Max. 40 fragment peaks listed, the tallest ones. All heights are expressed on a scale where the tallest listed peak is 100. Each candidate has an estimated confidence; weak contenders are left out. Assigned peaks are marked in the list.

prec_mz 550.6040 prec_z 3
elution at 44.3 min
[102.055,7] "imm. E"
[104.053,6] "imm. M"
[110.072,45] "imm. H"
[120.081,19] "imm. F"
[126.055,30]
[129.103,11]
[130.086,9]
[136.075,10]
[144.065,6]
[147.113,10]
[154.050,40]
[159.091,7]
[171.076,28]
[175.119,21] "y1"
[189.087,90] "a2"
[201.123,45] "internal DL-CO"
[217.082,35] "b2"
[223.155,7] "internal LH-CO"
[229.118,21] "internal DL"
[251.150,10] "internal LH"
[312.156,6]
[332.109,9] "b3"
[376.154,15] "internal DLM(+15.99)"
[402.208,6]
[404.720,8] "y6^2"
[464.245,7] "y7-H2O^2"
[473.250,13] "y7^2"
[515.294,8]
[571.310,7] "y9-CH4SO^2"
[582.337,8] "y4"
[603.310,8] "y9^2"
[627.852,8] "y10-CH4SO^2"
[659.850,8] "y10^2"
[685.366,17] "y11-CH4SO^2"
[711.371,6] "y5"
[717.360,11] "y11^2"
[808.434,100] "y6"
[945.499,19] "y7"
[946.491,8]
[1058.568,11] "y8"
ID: SEDLM(+15.99)LHPEFFLR [99%]
Elemental formula: C75H112N18O22S | Precursor error: -1.1 ppm | Intensity explained: 76% | Observed mass: 1648.790 Da

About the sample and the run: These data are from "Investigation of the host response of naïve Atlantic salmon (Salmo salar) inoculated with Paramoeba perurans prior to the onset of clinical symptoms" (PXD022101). Derived from Salmo salar. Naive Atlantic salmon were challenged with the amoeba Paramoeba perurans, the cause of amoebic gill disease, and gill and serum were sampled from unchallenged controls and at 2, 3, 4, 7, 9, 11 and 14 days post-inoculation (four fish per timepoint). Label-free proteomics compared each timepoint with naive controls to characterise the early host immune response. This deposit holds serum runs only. Conditions of this sample: material: blood serum. For digestion, trypsin was used. How were the spectra acquired? On Q Exactive, using HCD.